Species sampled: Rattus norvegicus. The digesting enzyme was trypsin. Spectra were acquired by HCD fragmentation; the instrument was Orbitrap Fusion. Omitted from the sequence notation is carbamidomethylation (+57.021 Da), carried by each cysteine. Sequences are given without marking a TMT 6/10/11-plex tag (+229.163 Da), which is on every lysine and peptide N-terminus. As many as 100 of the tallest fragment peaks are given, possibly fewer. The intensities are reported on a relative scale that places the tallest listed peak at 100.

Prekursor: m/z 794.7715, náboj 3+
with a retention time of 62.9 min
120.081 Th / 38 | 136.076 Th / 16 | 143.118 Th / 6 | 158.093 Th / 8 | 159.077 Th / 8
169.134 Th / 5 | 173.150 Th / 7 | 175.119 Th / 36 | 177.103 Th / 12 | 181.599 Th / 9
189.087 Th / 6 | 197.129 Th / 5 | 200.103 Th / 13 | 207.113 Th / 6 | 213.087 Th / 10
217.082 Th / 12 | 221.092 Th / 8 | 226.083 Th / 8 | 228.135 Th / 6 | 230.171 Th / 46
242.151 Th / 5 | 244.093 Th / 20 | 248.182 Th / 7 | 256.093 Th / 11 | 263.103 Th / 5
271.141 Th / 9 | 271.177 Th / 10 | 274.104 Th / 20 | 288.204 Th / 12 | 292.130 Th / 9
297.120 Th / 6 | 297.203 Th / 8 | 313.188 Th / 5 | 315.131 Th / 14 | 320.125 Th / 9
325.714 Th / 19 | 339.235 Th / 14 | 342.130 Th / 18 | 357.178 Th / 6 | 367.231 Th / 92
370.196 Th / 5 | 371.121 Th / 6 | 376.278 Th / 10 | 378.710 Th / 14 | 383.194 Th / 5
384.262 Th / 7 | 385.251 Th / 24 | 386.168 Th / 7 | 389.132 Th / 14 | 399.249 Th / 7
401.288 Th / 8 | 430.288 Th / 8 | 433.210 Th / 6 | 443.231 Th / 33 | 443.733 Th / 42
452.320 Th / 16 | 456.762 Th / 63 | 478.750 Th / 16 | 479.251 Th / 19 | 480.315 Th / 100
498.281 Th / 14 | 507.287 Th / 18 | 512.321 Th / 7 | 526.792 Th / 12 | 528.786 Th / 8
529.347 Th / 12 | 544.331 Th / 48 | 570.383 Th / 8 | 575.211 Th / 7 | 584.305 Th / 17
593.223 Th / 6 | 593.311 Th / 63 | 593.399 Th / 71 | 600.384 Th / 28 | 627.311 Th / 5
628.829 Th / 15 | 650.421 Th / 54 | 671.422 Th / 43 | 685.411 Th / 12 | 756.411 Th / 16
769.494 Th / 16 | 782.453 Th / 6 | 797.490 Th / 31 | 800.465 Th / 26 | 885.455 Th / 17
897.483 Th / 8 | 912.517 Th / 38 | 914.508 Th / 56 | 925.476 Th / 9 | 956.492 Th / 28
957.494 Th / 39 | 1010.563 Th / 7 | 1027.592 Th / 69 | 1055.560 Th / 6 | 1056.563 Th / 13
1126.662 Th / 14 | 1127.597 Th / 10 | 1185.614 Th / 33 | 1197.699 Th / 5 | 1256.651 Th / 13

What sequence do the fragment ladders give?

The 3+ precursor at m/z 794.7715 corresponds to a neutral mass of 2381.293 Da.

We read the y series from the C-terminus, starting from water plus a proton (19.018):
y1 175.119: +156.101 = R
y2 288.204: +113.085 = L/I
y3 401.288: +113.084 = L/I
y4 529.347: +128.059 = Q
y5 600.384: +71.037 = A
y6 671.422: +71.038 = A
y7 800.465: +129.043 = E
y8 914.508: +114.043 = N
y9 1027.592: +113.084 = L/I
y10 1126.662: +99.070 = V
y11 1197.699: +71.037 = A
Taking the last y ion from MH+ leaves 1184.60 = an unresolved gap

b ladder, starting at 1.007 for a proton, read from the N-terminus:
b1 367.231: +366.224 = H with the terminal +229.16
b2 480.315: +113.084 = L/I
b3 593.399: +113.084 = L/I
b4 650.421: +57.022 = G
b5 797.490: +147.069 = F
b6 912.517: +115.027 = D
b(n) 1185.614: +273.097 = possibly C(+57.02) + L/I, or S + W (order not shown)
b(n) 1256.651: +71.037 = A

From these steps alone: HLLGFD<273.097>AVLNEAAQLLR. L stands for leucine or isoleucine, which have the same mass.

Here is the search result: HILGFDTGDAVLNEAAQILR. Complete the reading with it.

- TGD: calculated 273.096, observed 273.097
Peptide mass: 2381.291 Da (calculated).

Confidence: 99%
Fragment ions: 480.32 b(2) | 367.23 b(1) | 593.40 b(3) | 1027.59 y(9) | 593.31 b(9)++ | 456.76 b(6)++ | 914.51 y(8) | 650.42 b(4) | 230.17 whole tag | 671.42 y(6) | 912.52 b(6) | 120.08 F immonium | 175.12 y(1) | 1185.61 b(9) | 797.49 b(5) | 600.38 y(5) | 800.47 y(7) | 274.10 internal DTG | 244.09 internal NE | 325.71 b(4)++ | 507.29 b(7)++ | 584.31 b(9)-H2O++ | 769.49 a(5) | 452.32 a(2) | 628.83 b(10)++ | 498.28 b(7)-H2O++ | 315.13 internal NEA | 1126.66 y(10) | 339.24 a(1) | 389.13 internal DTGD | 1256.65 b(10) | 200.10 internal AQ | 288.20 y(2) | 526.79 b(8)-H2O++ | 217.08 internal DT | 529.35 y(4) | 256.09 internal DTG-H2O | 271.18 y(2)-NH3 | 320.13 internal GFD | 271.14 internal AAQ | 159.08 internal TG | 401.29 y(3) | 897.48 y(8)-NH3 | 297.20 b(3)++ | 158.09 y(1)-NH3 | 226.08 internal NE-H2O | 1010.56 y(9)-NH3 | 384.26 y(3)-NH3 | 512.32 y(4)-NH3 | 399.25 b(5)++ | 386.17 internal NEAA | 357.18 internal LNE | 297.12 internal NEA-H2O | 433.21 internal LGFD | 189.09 internal DT-CO | 228.14 internal LN | 782.45 y(7)-H2O | 1197.70 y(11) | 313.19 internal AQI | 263.10 internal FD | 242.15 internal QI